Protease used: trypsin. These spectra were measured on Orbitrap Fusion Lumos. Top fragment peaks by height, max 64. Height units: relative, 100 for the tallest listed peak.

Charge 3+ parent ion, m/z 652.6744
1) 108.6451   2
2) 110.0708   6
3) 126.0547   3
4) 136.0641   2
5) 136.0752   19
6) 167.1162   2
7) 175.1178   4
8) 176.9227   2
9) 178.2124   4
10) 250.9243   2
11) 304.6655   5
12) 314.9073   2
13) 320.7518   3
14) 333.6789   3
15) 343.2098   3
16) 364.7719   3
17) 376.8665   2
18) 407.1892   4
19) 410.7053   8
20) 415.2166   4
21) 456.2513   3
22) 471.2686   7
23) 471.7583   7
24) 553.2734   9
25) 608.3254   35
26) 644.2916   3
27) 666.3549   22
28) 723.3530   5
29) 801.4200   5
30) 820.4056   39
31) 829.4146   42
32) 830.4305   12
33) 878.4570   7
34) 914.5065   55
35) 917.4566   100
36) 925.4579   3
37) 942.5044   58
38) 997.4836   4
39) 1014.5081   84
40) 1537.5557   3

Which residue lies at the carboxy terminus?
R (arginine).

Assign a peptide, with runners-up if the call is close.
- RPPSDLYLPPPDHGAPAR, 99%

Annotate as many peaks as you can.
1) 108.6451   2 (?)
2) 110.0708   6 (immonium H)
3) 126.0547   3 (?)
4) 136.0641   2 (?)
5) 136.0752   19 (immonium Y)
6) 167.1162   2 (?)
7) 175.1178   4 (y1)
8) 176.9227   2 (?)
9) 178.2124   4 (?)
10) 250.9243   2 (?)
11) 304.6655   5 (y6(2+))
12) 314.9073   2 (?)
13) 320.7518   3 (?)
14) 333.6789   3 (b6(2+))
15) 343.2098   3 (y3)
16) 364.7719   3 (?)
17) 376.8665   2 (?)
18) 407.1892   4 (int. PPPD)
19) 410.7053   8 (y8(2+))
20) 415.2166   4 (b7(2+))
21) 456.2513   3 (?)
22) 471.2686   7 (y5)
23) 471.7583   7 (b8(2+))
24) 553.2734   9 (b5)
25) 608.3254   35 (y6)
26) 644.2916   3 (?)
27) 666.3549   22 (b6)
28) 723.3530   5 (y7)
29) 801.4200   5 (a7)
30) 820.4056   39 (y8)
31) 829.4146   42 (b7)
32) 830.4305   12 (?)
33) 878.4570   7 (?)
34) 914.5065   55 (a8)
35) 917.4566   100 (y9)
36) 925.4579   3 (?)
37) 942.5044   58 (b8)
38) 997.4836   4 (y10-NH3)
39) 1014.5081   84 (y10)
40) 1537.5557   3 (?)

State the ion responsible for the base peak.
m/z 917.4566, ion y9, the last 9 residues (PPDHGAPAR), charge 1+.

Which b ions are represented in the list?
b5, b6, b7 and b8.

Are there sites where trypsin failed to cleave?
It has none.

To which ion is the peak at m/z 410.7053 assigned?
That's y8(2+) at m/z 410.7053, in other words the last 8 residues (PDHGAPAR), charge 2+.